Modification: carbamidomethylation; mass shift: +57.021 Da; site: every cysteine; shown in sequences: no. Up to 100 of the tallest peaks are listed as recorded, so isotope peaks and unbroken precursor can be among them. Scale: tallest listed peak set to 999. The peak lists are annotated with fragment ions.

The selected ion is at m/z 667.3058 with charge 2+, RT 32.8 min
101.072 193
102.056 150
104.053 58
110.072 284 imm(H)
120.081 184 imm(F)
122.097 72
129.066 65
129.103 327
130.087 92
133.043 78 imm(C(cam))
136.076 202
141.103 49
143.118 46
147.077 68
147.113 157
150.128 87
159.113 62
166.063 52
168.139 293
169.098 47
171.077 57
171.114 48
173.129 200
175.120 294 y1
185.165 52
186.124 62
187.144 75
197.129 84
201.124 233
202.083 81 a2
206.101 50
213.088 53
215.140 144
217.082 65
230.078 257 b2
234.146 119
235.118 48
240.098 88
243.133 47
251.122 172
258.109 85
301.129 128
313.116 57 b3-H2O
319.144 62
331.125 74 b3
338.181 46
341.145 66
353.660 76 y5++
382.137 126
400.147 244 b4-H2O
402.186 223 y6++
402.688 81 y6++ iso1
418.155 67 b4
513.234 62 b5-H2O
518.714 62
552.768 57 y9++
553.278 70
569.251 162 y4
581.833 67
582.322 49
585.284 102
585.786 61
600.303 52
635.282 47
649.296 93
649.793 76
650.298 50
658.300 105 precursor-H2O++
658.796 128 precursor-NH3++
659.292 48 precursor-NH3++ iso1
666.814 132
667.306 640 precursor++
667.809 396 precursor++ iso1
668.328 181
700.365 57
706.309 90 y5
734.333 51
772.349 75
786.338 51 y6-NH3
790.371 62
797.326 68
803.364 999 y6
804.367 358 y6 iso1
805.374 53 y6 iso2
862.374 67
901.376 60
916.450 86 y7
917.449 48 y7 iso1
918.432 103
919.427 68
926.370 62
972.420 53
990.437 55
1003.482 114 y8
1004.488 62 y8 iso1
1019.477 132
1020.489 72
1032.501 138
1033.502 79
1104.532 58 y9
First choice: NDTSLPHSCFR
Match confidence: 99%
Next best: none close
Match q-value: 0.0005; Species: Homo sapiens; Specificity: one end was not made by the enzyme; Stretches of unproven order: N1-D2, S8-F10

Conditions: The sample material stems from Homo sapiens. Recorded for this sample: strain: SK-MEL-103; material: cells; treatment: bait: FLAG-S-NRAS Q61R; extract: tandem affinity purification (anti-FLAG then S-protein). The proteins underwent trypsin digestion. Fragment spectra were generated by HCD and measured on Q Exactive.